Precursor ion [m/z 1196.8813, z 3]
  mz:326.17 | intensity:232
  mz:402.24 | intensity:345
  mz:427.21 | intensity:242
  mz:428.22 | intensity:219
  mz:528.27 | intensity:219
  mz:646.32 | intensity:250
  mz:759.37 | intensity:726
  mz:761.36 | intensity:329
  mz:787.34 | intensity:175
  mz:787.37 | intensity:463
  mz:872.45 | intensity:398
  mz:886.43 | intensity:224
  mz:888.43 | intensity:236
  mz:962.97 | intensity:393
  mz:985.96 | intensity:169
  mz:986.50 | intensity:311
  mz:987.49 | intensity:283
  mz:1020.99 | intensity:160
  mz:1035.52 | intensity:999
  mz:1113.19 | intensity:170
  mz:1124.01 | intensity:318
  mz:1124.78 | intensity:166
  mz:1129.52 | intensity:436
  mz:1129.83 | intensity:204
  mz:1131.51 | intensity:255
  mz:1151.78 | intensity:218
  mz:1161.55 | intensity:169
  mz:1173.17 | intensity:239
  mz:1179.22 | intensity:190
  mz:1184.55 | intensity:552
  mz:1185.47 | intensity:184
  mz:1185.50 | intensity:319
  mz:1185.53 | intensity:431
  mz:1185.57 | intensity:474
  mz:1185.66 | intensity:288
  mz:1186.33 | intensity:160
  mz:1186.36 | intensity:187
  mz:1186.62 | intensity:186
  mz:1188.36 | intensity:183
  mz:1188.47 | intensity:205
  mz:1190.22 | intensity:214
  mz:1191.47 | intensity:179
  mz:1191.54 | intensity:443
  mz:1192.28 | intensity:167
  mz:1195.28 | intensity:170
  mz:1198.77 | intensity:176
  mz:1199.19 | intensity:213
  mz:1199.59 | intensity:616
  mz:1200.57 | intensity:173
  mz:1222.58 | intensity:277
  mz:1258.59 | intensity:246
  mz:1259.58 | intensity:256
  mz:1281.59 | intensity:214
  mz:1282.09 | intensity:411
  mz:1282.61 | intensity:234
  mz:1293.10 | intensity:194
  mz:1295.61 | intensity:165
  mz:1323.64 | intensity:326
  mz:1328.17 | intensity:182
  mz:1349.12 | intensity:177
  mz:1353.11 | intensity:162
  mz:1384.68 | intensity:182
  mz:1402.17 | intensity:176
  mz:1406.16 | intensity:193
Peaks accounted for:
326.17 → int. PEV
402.24 → y3
428.22 → y7-NH3++
528.27 → b5
759.37 → y6
787.37 → b7
872.45 → y7
886.43 → b8
1035.52 → y8
1184.55 → y19++
Ranked matches:
- TPEVTC[Carbamidomethyl]VVVDVSQDDPEVQFTWYINNEQVR plus a sodium ion in place of a proton (+21.982 Da), site not determined (prob. 40%)
- another sequence or form (prob. 60%)
Observed mass: 3587.622 Da

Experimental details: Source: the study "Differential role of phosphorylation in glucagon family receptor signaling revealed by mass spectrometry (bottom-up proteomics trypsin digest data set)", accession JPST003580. Source organism: Homo sapiens. The study asks which C-terminal tail residues of glucagon-family class B1 GPCRs (GCGR, GIPR, GLP-1R) become phosphorylated after agonist stimulation. In this bottom-up dataset, HEK293-derived cells transiently expressing FLAG-tagged GCGR or GIPR were stimulated for 10 min with 1 µM native peptide agonist or DMSO vehicle. In a further GCGR experiment, cells were treated with a biotinylated agonist or antagonist and the receptor was enriched on streptavidin. Receptors were immunoprecipitated or enriched and digested with trypsin for phosphopeptide quantification. Experimental condition: strain: FreeStyle 293-F; material: cells; treatment: vehicle (DMSO); time: 10 min. The proteins were cleaved with trypsin.